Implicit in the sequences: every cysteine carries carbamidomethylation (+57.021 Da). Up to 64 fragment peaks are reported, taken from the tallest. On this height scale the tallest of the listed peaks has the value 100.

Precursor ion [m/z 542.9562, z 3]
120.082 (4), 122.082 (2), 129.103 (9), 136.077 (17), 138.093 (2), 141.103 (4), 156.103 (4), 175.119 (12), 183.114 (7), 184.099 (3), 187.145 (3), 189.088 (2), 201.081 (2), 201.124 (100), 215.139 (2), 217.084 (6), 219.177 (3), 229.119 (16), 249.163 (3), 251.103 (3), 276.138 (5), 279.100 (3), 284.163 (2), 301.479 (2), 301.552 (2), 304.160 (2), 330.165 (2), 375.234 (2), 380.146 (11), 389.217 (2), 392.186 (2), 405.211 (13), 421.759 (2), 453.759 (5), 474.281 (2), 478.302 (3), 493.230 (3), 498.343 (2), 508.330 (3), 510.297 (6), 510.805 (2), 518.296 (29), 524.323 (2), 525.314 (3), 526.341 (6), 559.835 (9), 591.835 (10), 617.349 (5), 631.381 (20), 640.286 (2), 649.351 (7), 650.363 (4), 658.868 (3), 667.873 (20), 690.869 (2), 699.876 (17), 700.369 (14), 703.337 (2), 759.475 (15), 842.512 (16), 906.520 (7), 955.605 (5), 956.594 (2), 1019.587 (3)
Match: DLTDYLM[Oxidation]KILTER
Confidence: 0.99
Mods: oxidation on M7
Elemental formula: C71H119N17O24S
Theoretical neutral mass: 1625.8335 Da
Mass error: +8.2 ppm
Bond coverage: 11 of 12
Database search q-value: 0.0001
Precursor neutral mass: 1625.847 Da
Marked peaks: 175.119 y1, 304.160 y2, 405.211 y3, 518.296 y4, 631.381 y5, 759.475 y6, 906.520 y7, 453.759 y7++, 1019.587 y8, 510.297 y8++, 591.835 y9++, 649.351 y10++, 699.876 y11++, 229.119 b2, 330.165 b3, 842.512 y7-CH4SO, 421.759 y7-CH4SO++, 478.302 y8-CH4SO++, 559.835 y9-CH4SO++, 617.349 y10-CH4SO++, 667.873 y11-CH4SO++, 690.869 y11-H2O++, 703.337 b6-H2O, 201.124 a2, 187.145 int LT-CO, 189.088 int TD-CO, 215.139 int LT, 217.084 int TD, 251.103 int DY-CO, 276.138 int M[Oxidation]K, 279.100 int DY, 380.146 int TDY, 493.230 int LTDY, 136.077 Y immonium

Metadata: Species of origin: Homo sapiens. The sample: material: kidney biopsy, formalin-fixed paraffin-embedded; clinical group: focal segmental glomerulosclerosis (children). The proteins were cleaved with trypsin. Measured on Q Exactive HF (HCD).